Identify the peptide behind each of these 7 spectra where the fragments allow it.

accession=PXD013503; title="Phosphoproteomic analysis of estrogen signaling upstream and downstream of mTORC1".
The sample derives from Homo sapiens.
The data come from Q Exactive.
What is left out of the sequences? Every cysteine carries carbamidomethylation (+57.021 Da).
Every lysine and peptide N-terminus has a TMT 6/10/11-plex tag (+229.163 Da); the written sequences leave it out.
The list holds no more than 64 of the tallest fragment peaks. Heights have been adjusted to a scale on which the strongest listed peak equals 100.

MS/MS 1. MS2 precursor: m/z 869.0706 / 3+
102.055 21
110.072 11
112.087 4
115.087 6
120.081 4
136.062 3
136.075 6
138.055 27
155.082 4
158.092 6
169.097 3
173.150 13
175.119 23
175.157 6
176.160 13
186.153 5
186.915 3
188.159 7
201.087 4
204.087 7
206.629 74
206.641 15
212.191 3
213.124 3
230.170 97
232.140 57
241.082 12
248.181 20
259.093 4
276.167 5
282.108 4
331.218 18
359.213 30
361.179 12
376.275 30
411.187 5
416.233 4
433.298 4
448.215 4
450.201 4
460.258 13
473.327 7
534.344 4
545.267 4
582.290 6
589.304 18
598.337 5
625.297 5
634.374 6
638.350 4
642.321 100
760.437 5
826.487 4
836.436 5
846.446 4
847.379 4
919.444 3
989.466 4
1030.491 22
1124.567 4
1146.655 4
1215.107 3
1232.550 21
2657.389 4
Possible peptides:
1. ETEGSLS(ph)DSDFKEPPSEGR - leaning, 75%
2. ETEGS(ph)LSDSDFKEPPSEGR - doubtful, 20%
Same sequence; the site is what is uncertain.
Observed mass: 2604.190 Da
Annotation (best match):
102.055 21 E immonium
110.072 11 ?
112.087 4 R-NH3 immonium
115.087 6 ?
120.081 4 F immonium
136.062 3 ?
136.075 6 ?
138.055 27 ?
155.082 4 ?
158.092 6 y1-NH3
169.097 3 ?
173.150 13 ?
175.119 23 y1
175.157 6 ?
176.160 13 ?
186.153 5 ?
186.915 3 ?
188.159 7 ?
201.087 4 ?
204.087 7 ?
206.629 74 ?
206.641 15 ?
212.191 3 ?
213.124 3 ?
230.170 97 cleaved tag
232.140 57 y2
241.082 12 ?
248.181 20 ?
259.093 4 ?
276.167 5 ?
282.108 4 ?
331.218 18 a1
359.213 30 b1
361.179 12 y3
376.275 30 ?
411.187 5 int(EPPS)
416.233 4 ?
433.298 4 ?
448.215 4 y4
450.201 4 ?
460.258 13 b2
473.327 7 ?
534.344 4 ?
545.267 4 y5
582.290 6 ?
589.304 18 b3
598.337 5 ?
625.297 5 y6-NH3
634.374 6 int(FKE)
638.350 4 y9^2
642.321 100 y6
760.437 5 ?
826.487 4 ?
836.436 5 ?
846.446 4 b6
847.379 4 ?
919.444 3 ?
989.466 4 ?
1030.491 22 b8-H3PO4
1124.567 4 ?
1146.655 4 ?
1215.107 3 ?
1232.550 21 b10-H3PO4
2657.389 4 ?

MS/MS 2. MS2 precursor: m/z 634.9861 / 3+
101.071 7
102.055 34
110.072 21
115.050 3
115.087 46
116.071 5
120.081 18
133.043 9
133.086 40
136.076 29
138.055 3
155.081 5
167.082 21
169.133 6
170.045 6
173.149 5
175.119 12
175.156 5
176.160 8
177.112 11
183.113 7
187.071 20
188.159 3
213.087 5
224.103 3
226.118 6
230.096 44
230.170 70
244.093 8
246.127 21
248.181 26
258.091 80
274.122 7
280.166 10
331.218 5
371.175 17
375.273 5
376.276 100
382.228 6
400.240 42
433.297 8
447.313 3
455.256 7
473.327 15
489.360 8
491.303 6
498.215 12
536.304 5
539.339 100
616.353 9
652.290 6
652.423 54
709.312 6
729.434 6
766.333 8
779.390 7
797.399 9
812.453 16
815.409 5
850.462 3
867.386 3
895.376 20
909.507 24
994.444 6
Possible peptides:
1. TS(ph)PGGGEVPCLYK - confident, 99%
Mods: phosphorylation on S2
Mass error: +0.0 ppm
Observed mass: 1901.936 Da
Annotation:
101.071 7 ?
102.055 34 E immonium
110.072 21 ?
115.050 3 ?
115.087 46 ?
116.071 5 ?
120.081 18 ?
133.043 9 C(cam) immonium
133.086 40 ?
136.076 29 Y immonium
138.055 3 ?
155.081 5 ?
167.082 21 ?
169.133 6 ?
170.045 6 ?
173.149 5 ?
175.119 12 ?
175.156 5 ?
176.160 8 ?
177.112 11 ?
183.113 7 ?
187.071 20 ?
188.159 3 ?
213.087 5 ?
224.103 3 ?
226.118 6 ?
230.096 44 ?
230.170 70 cleaved tag
244.093 8 int(GGE)
246.127 21 ?
248.181 26 ?
258.091 80 ?
274.122 7 ?
280.166 10 ?
331.218 5 b1
371.175 17 int(PCL)
375.273 5 ?
376.276 100 y1
382.228 6 ?
400.240 42 b2-H3PO4
433.297 8 ?
447.313 3 ?
455.256 7 y5^2
473.327 15 ?
489.360 8 ?
491.303 6 ?
498.215 12 b2
536.304 5 ?
539.339 100 y2
616.353 9 ?
652.290 6 b4
652.423 54 y3
709.312 6 b5
729.434 6 ?
766.333 8 b6
779.390 7 ?
797.399 9 b7-H3PO4
812.453 16 y4
815.409 5 ?
850.462 3 ?
867.386 3 a7
895.376 20 b7
909.507 24 y5
994.444 6 b8

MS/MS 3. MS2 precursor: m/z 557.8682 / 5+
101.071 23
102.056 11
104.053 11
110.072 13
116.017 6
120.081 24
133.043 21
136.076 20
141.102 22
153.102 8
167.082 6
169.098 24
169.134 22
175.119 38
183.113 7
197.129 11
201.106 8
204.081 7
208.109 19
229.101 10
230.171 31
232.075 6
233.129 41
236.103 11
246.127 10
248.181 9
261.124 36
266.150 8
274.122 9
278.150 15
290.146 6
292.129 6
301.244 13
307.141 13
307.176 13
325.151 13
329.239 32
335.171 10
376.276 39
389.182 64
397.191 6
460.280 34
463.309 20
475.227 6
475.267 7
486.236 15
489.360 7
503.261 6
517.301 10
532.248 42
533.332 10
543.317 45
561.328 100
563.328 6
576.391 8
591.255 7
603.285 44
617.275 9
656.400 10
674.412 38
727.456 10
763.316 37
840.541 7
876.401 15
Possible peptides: unidentified
Observed mass: 2784.305 Da

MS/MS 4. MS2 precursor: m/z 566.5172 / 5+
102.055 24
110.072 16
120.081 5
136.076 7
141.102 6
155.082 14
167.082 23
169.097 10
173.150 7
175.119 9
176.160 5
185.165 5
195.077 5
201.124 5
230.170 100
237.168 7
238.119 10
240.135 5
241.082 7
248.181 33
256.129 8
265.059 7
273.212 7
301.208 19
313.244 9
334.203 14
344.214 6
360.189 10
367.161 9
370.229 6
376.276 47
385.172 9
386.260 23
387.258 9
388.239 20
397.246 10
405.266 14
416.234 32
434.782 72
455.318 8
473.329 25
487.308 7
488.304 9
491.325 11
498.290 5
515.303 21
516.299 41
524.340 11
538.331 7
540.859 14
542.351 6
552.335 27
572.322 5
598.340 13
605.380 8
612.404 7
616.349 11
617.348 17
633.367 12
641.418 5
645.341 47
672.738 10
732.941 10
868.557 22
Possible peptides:
1. ASQEPS(ph)PKPGTEVIPAAPRK at M+1 - confident, 98%
Mods: phosphorylation on S6
Observed mass: 2827.550 Da (M+1 peak)
Annotation:
102.055 24 E immonium
110.072 16 ?
120.081 5 ?
136.076 7 ?
141.102 6 ?
155.082 14 ?
167.082 23 ?
169.097 10 ?
173.150 7 ?
175.119 9 ?
176.160 5 ?
185.165 5 ?
195.077 5 ?
201.124 5 ?
230.170 100 cleaved tag
237.168 7 ?
238.119 10 int(PGT-H2O)
240.135 5 int(PAA)
241.082 7 ?
248.181 33 ?
256.129 8 int(PGT)
265.059 7 ?
273.212 7 a1
301.208 19 b1
313.244 9 ?
334.203 14 ?
344.214 6 ?
360.189 10 ?
367.161 9 ?
370.229 6 b2-H2O
376.276 47 y1
385.172 9 int(PGTE)
386.260 23 y5^2
387.258 9 ?
388.239 20 b2
397.246 10 ?
405.266 14 ?
416.234 32 ?
434.782 72 y6^2
455.318 8 ?
473.329 25 ?
487.308 7 ?
488.304 9 a3
491.325 11 y7^2
498.290 5 b3-H2O
515.303 21 ?
516.299 41 b3
524.340 11 ?
538.331 7 ?
540.859 14 y8^2
542.351 6 ?
552.335 27 ?
572.322 5 ?
598.340 13 ?
605.380 8 y9^2
612.404 7 y3-NH3
616.349 11 ?
617.348 17 a4
633.367 12 b8-H3PO4^2
641.418 5 ?
645.341 47 b4
672.738 10 ?
732.941 10 y12^2
868.557 22 y6

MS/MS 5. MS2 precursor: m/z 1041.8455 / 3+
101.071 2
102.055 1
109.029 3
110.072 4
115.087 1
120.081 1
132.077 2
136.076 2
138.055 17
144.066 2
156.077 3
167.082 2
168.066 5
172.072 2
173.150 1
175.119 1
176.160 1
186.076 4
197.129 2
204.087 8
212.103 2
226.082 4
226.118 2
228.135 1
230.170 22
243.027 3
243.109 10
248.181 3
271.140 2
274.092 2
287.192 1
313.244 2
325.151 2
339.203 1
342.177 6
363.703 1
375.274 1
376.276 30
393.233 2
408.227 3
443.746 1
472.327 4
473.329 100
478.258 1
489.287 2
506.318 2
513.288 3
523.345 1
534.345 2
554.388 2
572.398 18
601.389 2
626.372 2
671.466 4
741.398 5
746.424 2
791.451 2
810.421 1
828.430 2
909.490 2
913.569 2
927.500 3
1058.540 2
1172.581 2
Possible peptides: unidentified
Observed mass: 3122.515 Da

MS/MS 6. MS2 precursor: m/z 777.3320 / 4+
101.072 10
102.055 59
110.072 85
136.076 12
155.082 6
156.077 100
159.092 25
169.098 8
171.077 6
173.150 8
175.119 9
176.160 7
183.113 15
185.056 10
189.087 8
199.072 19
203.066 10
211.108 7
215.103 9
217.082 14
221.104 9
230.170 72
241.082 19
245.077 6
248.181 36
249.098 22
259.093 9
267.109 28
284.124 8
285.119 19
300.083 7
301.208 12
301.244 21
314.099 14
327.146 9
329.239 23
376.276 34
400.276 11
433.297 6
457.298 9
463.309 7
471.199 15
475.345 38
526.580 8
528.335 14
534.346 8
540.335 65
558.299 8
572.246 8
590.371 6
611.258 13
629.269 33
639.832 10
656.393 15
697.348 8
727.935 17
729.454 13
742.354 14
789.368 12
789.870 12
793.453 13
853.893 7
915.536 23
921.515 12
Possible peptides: no confident match
Observed mass: 3105.299 Da

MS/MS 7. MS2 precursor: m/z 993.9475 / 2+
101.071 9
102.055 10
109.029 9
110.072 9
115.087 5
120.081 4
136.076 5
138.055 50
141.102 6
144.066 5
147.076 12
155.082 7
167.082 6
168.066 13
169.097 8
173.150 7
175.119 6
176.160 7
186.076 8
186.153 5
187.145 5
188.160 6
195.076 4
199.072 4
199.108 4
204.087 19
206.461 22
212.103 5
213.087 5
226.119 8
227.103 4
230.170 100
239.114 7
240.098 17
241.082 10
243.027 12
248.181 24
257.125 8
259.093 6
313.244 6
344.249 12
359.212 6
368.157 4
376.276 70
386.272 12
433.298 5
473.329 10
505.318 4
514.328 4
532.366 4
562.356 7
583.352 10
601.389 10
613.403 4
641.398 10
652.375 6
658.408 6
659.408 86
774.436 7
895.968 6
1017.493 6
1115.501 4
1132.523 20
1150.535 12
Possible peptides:
1. RQS(ph)S(ph)SYDDPWK - doubtful, 30%
2. RQS(ph)SS(ph)YDDPWK - doubtful, 20%
3. RQS(ph)SSY(ph)DDPWK - doubtful, 15%
4. RQSS(ph)S(ph)YDDPWK - doubtful, 10%
Same sequence; the site is what is uncertain.
Observed mass: 1985.880 Da
Annotation (best match):
101.071 9 Q immonium
102.055 10 ?
109.029 9 ?
110.072 9 ?
115.087 5 ?
120.081 4 ?
136.076 5 Y immonium
138.055 50 ?
141.102 6 ?
144.066 5 ?
147.076 12 ?
155.082 7 ?
167.082 6 ?
168.066 13 ?
169.097 8 ?
173.150 7 ?
175.119 6 ?
176.160 7 ?
186.076 8 ?
186.153 5 ?
187.145 5 ?
188.160 6 ?
195.076 4 ?
199.072 4 ?
199.108 4 ?
204.087 19 ?
206.461 22 ?
212.103 5 ?
213.087 5 ?
226.119 8 ?
227.103 4 ?
230.170 100 cleaved tag
239.114 7 ?
240.098 17 ?
241.082 10 ?
243.027 12 ?
248.181 24 ?
257.125 8 ?
259.093 6 ?
313.244 6 ?
344.249 12 ?
359.212 6 ?
368.157 4 ?
376.276 70 y1
386.272 12 b1
433.298 5 ?
473.329 10 ?
505.318 4 ?
514.328 4 b2
532.366 4 ?
562.356 7 y2
583.352 10 b3-H3PO4
601.389 10 ?
613.403 4 ?
641.398 10 y3-H2O
652.375 6 ?
658.408 6 ?
659.408 86 y3
774.436 7 y4
895.968 6 ?
1017.493 6 ?
1115.501 4 ?
1132.523 20 ?
1150.535 12 ?